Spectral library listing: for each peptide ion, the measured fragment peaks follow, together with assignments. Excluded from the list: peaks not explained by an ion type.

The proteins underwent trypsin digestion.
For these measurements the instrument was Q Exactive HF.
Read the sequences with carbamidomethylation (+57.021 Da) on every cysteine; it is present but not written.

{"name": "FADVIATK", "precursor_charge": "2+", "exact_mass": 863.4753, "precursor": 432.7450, "mz_array": [72.081,74.061,84.081,86.097,120.081,129.102,130.086,147.113,173.092,185.128,185.165,187.107,191.118,213.160,215.102,219.112,230.150,248.160,286.140,286.176,301.187,319.197,328.186,334.140,399.224,531.351,646.377,717.413], "intensity_array": [0.093,0.019,0.046,0.129,1.000,0.056,0.031,0.081,0.013,0.016,0.011,0.029,0.244,0.015,0.048,0.068,0.019,0.099,0.049,0.011,0.018,0.103,0.054,0.039,0.041,0.026,0.070,0.039], "ann": ["immonium V","immonium T","immonium K-NH3","immonium L/I","immonium F","y1-H2O","y1-NH3","y1","internal AT","internal IA","internal VI-CO","internal DV-CO","a2","internal VI","internal DV","b2","y2-H2O","y2","internal ADV","internal IAT","y3-H2O","y3","internal DVI","b3","internal ADVI","y5","y6","y7"]}
Probability correct: 99%